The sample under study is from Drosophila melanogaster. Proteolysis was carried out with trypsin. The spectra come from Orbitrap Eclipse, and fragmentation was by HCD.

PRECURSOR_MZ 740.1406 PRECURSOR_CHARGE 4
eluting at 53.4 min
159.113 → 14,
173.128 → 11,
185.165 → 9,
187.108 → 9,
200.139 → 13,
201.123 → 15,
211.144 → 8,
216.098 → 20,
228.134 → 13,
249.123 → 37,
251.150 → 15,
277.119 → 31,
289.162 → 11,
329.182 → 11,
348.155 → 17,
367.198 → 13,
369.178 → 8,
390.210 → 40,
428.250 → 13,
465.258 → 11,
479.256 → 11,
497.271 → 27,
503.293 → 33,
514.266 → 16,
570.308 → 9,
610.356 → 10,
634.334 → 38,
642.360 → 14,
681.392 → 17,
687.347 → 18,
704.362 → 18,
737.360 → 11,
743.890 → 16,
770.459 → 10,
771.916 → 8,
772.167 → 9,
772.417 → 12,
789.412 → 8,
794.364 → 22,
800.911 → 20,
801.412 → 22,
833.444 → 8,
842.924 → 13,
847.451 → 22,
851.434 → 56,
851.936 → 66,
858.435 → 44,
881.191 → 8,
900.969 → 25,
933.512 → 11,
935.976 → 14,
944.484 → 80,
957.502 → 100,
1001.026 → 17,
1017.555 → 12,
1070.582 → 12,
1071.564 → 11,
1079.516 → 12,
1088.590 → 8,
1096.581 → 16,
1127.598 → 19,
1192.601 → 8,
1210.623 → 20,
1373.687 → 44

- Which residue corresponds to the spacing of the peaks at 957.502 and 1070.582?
  The gap equals 113.080 and corresponds to leucine or isoleucine (L/I), which has a residue mass of 113.084.

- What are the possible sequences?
  1. FEALKDPGVISVTNIYNYYKKFGYK (prob. 0.99)

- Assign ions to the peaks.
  {"957.502": "b9", "944.484": "y15++", "851.936": "y13++ M+1", "851.434": "y13++", "858.435": "b8", "1373.687": "y10", "249.123": "a2", "277.119": "b2", "900.969": "y14++", "801.412": "b7", "1210.623": "y9", "800.911": "y12++", "216.098": "internal-TN", "1127.598": "y19++", "704.362": "b6", "687.347": "y10++", "1001.026": "y16++", "348.155": "b3", "514.266": "y4", "743.890": "y11++", "1096.581": "y8", "201.123": "internal-IS", "642.360": "y5", "935.976": "y15-NH3++", "159.113": "internal-SV-CO", "367.198": "y3", "842.924": "y13-NH3++", "200.139": "internal-NI-CO", "428.250": "internal-ALKD", "228.134": "internal-NI", "1070.582": "b10", "173.128": "internal-IS-CO", "933.512": "y7", "329.182": "internal-TNI", "479.256": "b9++", "770.459": "y6", "187.108": "internal-SV", "570.308": "b11-H2O++", "369.178": "internal-DPGV"}

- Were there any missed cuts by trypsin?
  3 (after K5, K20 and K21).

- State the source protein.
  Probable transaldolase (Taldo, Q9W1G0), residues 206 to 230.